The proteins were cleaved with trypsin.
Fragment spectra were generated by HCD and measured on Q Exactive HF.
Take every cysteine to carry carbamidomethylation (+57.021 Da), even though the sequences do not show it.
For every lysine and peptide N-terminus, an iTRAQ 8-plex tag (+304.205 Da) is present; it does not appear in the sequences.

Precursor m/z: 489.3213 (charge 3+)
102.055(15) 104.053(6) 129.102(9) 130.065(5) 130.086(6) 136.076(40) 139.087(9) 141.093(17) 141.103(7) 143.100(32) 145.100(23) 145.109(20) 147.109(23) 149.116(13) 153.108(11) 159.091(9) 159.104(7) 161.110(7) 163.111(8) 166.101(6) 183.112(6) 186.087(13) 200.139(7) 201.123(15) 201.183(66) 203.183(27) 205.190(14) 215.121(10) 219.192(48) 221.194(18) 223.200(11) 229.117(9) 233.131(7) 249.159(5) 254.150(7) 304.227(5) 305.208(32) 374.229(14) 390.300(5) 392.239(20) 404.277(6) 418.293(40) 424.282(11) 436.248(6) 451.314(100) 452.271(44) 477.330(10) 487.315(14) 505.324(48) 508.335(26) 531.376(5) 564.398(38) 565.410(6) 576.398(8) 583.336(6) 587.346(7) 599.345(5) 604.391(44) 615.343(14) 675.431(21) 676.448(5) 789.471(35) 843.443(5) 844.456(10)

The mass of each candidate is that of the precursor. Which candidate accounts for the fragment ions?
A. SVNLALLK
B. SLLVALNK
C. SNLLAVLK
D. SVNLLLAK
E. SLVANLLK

Which one? E, SLVANLLK. Series b and y, matched ions: 4 for A, 3 for B, 3 for C, 2 for D and 7 for E.

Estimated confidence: 99%
Fragment assignments: y1+ +K (451.314), y2+ +L (564.398), b1+ +S (392.239), b2+ +L (505.324), b3+ +V (604.391), b4+ +A (675.431), b5+ +N (789.471), b2-H2O+ (487.315), a2+ (477.330), a3+ (576.398), intact tag (305.208)